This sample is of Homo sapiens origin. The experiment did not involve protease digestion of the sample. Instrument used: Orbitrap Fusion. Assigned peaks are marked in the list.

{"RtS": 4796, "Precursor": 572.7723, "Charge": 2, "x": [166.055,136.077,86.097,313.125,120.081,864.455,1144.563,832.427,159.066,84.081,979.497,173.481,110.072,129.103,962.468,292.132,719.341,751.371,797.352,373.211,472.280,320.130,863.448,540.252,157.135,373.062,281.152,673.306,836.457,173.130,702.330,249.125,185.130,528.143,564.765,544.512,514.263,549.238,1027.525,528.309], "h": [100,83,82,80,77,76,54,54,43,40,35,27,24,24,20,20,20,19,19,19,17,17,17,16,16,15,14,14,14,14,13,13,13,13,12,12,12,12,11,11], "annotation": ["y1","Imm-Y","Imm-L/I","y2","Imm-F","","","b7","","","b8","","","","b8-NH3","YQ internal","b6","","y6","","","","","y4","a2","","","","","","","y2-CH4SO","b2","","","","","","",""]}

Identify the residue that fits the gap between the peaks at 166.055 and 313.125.
The spacing comes out at 147.070. That corresponds to phenylalanine (F), residue mass 147.068.

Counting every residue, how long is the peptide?
The peptide is 9 residues long.

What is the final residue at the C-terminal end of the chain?
Methionine [M].

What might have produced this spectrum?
{"ALYQENIFM[+15.9949]": 0.99}

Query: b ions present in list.
b2, b6, b7 and b8.

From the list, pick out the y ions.
y1, y2, y4 and y6.

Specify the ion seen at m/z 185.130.
mz=185.130; ion=b2; description=the first 2 residues (AL), charge 1+

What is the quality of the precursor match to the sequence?
Calculation gives m/z 572.7708, hence an error of +2.6 ppm.